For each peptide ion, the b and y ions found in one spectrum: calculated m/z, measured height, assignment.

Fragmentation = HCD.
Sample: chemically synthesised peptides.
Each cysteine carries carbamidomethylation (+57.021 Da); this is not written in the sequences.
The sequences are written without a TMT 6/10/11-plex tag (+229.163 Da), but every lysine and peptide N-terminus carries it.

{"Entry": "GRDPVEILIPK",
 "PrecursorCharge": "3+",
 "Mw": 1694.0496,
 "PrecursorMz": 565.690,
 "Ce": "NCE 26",
 "peaks": {"237.168": [16, "y2²⁺"], "279.664": [30, "b3²⁺"], "293.710": [2, "y3²⁺"], "376.276": [5, "y1"], "377.724": [3, "b5²⁺"], "442.245": [22, "b6²⁺"], "473.328": [100, "y2"], "498.787": [18, "b7²⁺"], "555.329": [63, "b8²⁺"], "558.320": [4, "b3"], "569.376": [1, "y8²⁺"], "586.413": [14, "y3"], "611.871": [69, "b9²⁺"], "699.497": [6, "y4"], "812.581": [4, "y5"], "883.484": [3, "b6"], "941.623": [1, "y6"], "996.568": [3, "b7"], "1109.652": [5, "b8"], "1137.745": [5, "y8"], "1222.736": [4, "b9"]}}

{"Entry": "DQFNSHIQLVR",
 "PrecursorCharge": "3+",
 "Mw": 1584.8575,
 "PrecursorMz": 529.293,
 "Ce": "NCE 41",
 "peaks": {"175.119": [58, "y1"], "258.169": [1, "y4²⁺"], "274.187": [12, "y2"], "345.197": [42, "b1"], "383.240": [9, "y6²⁺"], "387.271": [22, "y3"], "426.756": [1, "y7²⁺"], "473.256": [91, "b2"], "479.733": [16, "b6²⁺"], "515.330": [82, "y4"], "536.275": [5, "b7²⁺"], "600.304": [5, "b8²⁺"], "620.324": [49, "b3"], "628.414": [100, "y5"], "706.380": [16, "b10²⁺"], "734.367": [70, "b4"], "765.473": [22, "y6"], "821.399": [53, "b5"], "852.505": [15, "y7"], "958.458": [4, "b6"], "966.548": [9, "y8"], "1113.616": [4, "y9"]}}

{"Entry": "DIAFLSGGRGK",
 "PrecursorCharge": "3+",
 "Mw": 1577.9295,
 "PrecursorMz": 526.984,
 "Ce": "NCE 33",
 "peaks": {"295.203": [4, "y3²⁺"], "323.714": [5, "y4²⁺"], "345.197": [70, "b1"], "352.224": [12, "y5²⁺"], "376.276": [19, "y1"], "395.740": [14, "y6²⁺"], "433.297": [83, "y2"], "452.282": [11, "y7²⁺"], "458.281": [26, "b2"], "525.817": [20, "y8²⁺"], "529.318": [84, "b3"], "561.335": [48, "y9²⁺"], "573.827": [28, "b9²⁺"], "602.338": [4, "b10²⁺"], "617.877": [97, "y10²⁺"], "646.420": [2, "y4"], "676.387": [100, "b4"], "789.471": [22, "b5"], "790.473": [15, "y6"], "876.503": [9, "b6"], "903.557": [4, "y7"], "933.524": [2, "b7"], "990.546": [3, "b8"], "1050.626": [4, "y8"], "1121.663": [2, "y9"]}}

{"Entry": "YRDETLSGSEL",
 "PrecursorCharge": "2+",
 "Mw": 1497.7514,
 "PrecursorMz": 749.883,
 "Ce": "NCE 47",
 "peaks": {"132.102": [100, "y1"], "261.145": [3, "y2"], "393.234": [71, "b1"], "447.730": [49, "b5²⁺"], "492.230": [5, "y5"], "504.272": [14, "b6²⁺"], "547.788": [22, "b7²⁺"], "549.335": [30, "b2"], "576.298": [14, "b8²⁺"], "605.314": [6, "y6"], "619.814": [5, "b9²⁺"], "664.362": [38, "b3"], "793.404": [25, "b4"], "835.404": [6, "y8"], "894.452": [22, "b5"], "1007.536": [5, "b6"], "1151.589": [6, "b8"]}}

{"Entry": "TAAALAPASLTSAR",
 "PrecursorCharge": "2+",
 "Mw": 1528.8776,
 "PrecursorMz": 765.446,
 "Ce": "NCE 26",
 "peaks": {"175.119": [21, "y1"], "246.156": [4, "y2"], "331.218": [39, "b1"], "333.188": [3, "y3"], "402.255": [38, "b2"], "434.236": [4, "y4"], "473.292": [45, "b3"], "544.329": [56, "b4"], "547.320": [2, "y5"], "634.352": [4, "y6"], "657.413": [60, "b5"], "705.389": [2, "y7"], "728.450": [100, "b6"], "802.442": [87, "y8"], "873.479": [48, "y9"], "896.540": [6, "b8"], "983.572": [4, "b9"], "986.563": [31, "y10"], "1057.600": [30, "y11"], "1096.656": [3, "b10"], "1128.637": [25, "y12"], "1199.674": [29, "y13"], "1284.736": [2, "b12"], "1355.773": [5, "b13"]}}

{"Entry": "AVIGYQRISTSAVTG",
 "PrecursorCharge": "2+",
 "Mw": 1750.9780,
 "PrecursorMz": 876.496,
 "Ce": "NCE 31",
 "peaks": {"177.087": [10, "y2"], "276.155": [3, "y3"], "301.207": [35, "b1"], "400.276": [41, "b2"], "509.306": [12, "b7²⁺"], "513.360": [26, "b3"], "565.848": [4, "b8²⁺"], "570.381": [9, "b4"], "609.364": [3, "b9²⁺"], "659.888": [5, "b10²⁺"], "703.404": [20, "b11²⁺"], "733.445": [10, "b5"], "738.922": [80, "b12²⁺"], "788.456": [100, "b13²⁺"], "838.980": [49, "b14²⁺"], "861.503": [12, "b6"], "891.489": [3, "y9"], "1019.548": [4, "y10"], "1182.611": [5, "y11"], "1239.633": [27, "y12"], "1352.717": [24, "y13"], "1451.785": [16, "y14"], "1476.837": [4, "b12"], "1575.906": [3, "b13"]}}

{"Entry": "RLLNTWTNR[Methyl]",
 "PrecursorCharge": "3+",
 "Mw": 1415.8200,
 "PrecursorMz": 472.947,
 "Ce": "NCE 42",
 "peaks": {"189.135": [100, "y1"], "193.639": [32, "b1²⁺"], "303.178": [14, "y2"], "363.745": [11, "b4²⁺"], "386.271": [9, "b1"], "404.225": [75, "y3"], "414.269": [7, "b5²⁺"], "507.308": [8, "b6²⁺"], "590.305": [31, "y4"], "612.439": [5, "b3"], "691.352": [15, "y5"], "726.482": [6, "b4"], "805.395": [17, "y6"], "918.479": [7, "y7"]}}

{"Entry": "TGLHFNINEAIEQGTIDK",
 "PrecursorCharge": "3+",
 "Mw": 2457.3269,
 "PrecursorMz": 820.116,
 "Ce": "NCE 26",
 "peaks": {"319.695": [3, "b4²⁺"], "376.276": [15, "y1"], "393.229": [2, "b5²⁺"], "445.761": [4, "y6²⁺"], "450.250": [14, "b6²⁺"], "491.303": [29, "y2"], "501.323": [4, "b3"], "506.793": [15, "b7²⁺"], "510.282": [2, "y7²⁺"], "563.814": [15, "b8²⁺"], "604.387": [15, "y3"], "628.335": [41, "b9²⁺"], "638.382": [7, "b4"], "663.854": [100, "b10²⁺"], "705.434": [17, "y4"], "720.396": [38, "b11²⁺"], "762.456": [45, "y5"], "784.917": [40, "b12²⁺"], "848.946": [22, "b13²⁺"], "877.457": [10, "b14²⁺"], "890.514": [20, "y6"], "899.494": [3, "b6"], "910.983": [2, "y14²⁺"], "927.981": [8, "b15²⁺"], "984.523": [3, "b16²⁺"], "1012.578": [6, "b7"], "1019.557": [23, "y7"], "1126.621": [2, "b8"], "1132.641": [8, "y8"], "1203.678": [4, "y9"], "1255.663": [3, "b9"], "1326.700": [3, "b10"], "1439.784": [2, "b11"], "1446.764": [2, "y11"]}}

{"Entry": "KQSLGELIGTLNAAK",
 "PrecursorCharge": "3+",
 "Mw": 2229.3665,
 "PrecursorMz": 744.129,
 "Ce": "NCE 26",
 "peaks": {"316.700": [1, "y4²⁺"], "373.242": [1, "y5²⁺"], "376.276": [22, "y1"], "401.763": [3, "b3²⁺"], "423.766": [2, "y6²⁺"], "447.313": [38, "y2"], "452.277": [3, "y7²⁺"], "458.305": [7, "b4²⁺"], "486.816": [2, "b5²⁺"], "508.819": [7, "y8²⁺"], "518.350": [25, "y3"], "551.337": [19, "b6²⁺"], "565.361": [3, "y9²⁺"], "607.879": [53, "b7²⁺"], "632.393": [52, "y4"], "664.421": [100, "b8²⁺"], "692.932": [31, "b9²⁺"], "745.477": [16, "y5"], "799.998": [38, "b11²⁺"], "846.525": [8, "y6"], "857.019": [21, "b12²⁺"], "892.538": [20, "b13²⁺"], "903.546": [28, "y7"], "928.056": [8, "b14²⁺"], "1016.630": [5, "y8"], "1101.667": [1, "b6"], "1129.714": [1, "y9"], "1214.751": [2, "b7"], "1327.835": [2, "b8"]}}

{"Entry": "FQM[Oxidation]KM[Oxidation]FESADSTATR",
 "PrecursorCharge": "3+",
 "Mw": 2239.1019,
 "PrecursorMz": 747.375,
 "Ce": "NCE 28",
 "peaks": {"175.119": [41, "y1"], "276.167": [5, "y2"], "377.239": [18, "b1"], "505.297": [23, "b2"], "535.283": [100, "y5"], "578.817": [9, "b5²⁺"], "650.310": [9, "y6"], "652.351": [9, "b6²⁺"], "716.872": [23, "b7²⁺"], "794.896": [5, "y12²⁺"], "795.907": [5, "b9²⁺"], "808.380": [18, "y8"], "853.420": [41, "b10²⁺"], "932.443": [9, "y14²⁺"], "937.422": [5, "y9"], "947.460": [5, "b12²⁺"], "1084.491": [5, "y10"]}}

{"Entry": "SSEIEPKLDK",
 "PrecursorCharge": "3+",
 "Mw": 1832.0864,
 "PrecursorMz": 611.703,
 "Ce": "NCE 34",
 "peaks": {"317.202": [14, "b1"], "376.276": [57, "y1"], "404.234": [7, "b2"], "491.303": [10, "y2"], "529.852": [100, "y5²⁺"], "533.277": [25, "b3"], "594.374": [9, "y6²⁺"], "604.387": [10, "y3"], "615.361": [16, "b7²⁺"], "646.361": [14, "b4"], "650.916": [10, "y7²⁺"], "671.903": [4, "b8²⁺"], "715.437": [3, "y8²⁺"], "729.416": [19, "b9²⁺"], "758.953": [4, "y9²⁺"], "775.404": [33, "b5"], "1058.697": [3, "y5"], "1187.740": [1, "y6"]}}